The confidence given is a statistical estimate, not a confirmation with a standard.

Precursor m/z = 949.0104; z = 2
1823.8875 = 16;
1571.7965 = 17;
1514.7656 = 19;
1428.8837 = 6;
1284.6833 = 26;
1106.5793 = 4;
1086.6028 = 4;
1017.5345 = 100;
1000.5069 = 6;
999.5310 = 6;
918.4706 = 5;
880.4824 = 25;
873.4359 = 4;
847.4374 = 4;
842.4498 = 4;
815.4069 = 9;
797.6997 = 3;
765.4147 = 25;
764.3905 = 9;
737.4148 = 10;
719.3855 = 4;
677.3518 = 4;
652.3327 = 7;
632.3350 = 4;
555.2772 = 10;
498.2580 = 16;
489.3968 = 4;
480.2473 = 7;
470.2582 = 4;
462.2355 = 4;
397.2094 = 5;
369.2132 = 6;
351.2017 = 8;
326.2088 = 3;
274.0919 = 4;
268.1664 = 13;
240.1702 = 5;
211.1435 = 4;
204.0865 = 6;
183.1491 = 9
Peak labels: 326.2088 is y3 +PIP, 880.4824 is y9, 632.3350 is b6, 719.3855 is b7 +S, 847.4374 is b8 +Q, 918.4706 is b9 +A, 1017.5345 is b10 +V, 1284.6833 is b13 +PAV, 1514.7656 is b15 +TE, 1571.7965 is b16 +G, 211.1435 is y2-H2O, 765.4147 is y8-H2O, 999.5310 is b10-H2O, 1000.5069 is b10-NH3, 268.1664 is internal-AVP, 369.2132 is internal-PAVT, 397.2094 is internal-EGPI, 498.2580 is internal-PAVTE, 555.2772 is internal-PAVTEG
Rank 1: GPVSKYSQAVPAVTEGPIP
Chance of being right: 90%
Mods: none; Precursor error: +3.7 ppm; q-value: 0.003; Protein's organism: Homo sapiens; Residues whose order the peaks leave open: G1-Y6, P11-V13, T14-E15, P17-P19

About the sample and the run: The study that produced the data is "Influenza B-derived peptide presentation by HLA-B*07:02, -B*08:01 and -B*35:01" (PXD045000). Source organism: Homo sapiens. Conditions of this sample: strain: C1R.B*07:02; material: B-lymphoblastoid cells; genotype: transfected with HLA-B*07:02; treatment: uninfected; extract: HLA class I peptides immunopurified with W6/32 antibody; fraction: pool 8. The experiment did not involve protease digestion of the sample. The spectra were recorded on Q Exactive.